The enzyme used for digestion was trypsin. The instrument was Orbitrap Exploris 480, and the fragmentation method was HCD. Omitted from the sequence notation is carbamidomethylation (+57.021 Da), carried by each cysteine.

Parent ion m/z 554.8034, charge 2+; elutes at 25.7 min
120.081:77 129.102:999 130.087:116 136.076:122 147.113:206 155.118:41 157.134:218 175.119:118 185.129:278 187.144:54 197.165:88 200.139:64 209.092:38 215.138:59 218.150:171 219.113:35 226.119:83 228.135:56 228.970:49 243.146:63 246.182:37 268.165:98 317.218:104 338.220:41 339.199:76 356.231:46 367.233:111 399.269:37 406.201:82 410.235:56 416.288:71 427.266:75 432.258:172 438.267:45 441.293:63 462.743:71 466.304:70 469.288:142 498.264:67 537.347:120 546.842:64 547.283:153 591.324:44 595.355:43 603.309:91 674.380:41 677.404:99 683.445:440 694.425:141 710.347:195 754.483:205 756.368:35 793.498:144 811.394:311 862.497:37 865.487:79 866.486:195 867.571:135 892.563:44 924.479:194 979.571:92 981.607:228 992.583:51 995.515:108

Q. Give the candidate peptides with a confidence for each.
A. IALTYDKER, 99%

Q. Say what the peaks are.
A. 136.076 Y immonium | 157.134 a2 | 175.119 y1 | 185.129 b2 | 406.201 y6^2 | 432.258 y3 | 462.743 y7^2 | 498.264 y8^2 | 547.283 y4 | 710.347 y5 | 811.394 y6 | 924.479 y7 | 995.515 y8

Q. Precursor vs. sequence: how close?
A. Calculation gives m/z 554.8035, hence an error of -0.2 ppm.

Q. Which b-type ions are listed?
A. b2.

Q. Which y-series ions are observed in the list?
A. y1, y3, y4, y5, y6, y7 and y8.

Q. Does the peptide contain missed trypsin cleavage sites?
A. 1 missed, following K7.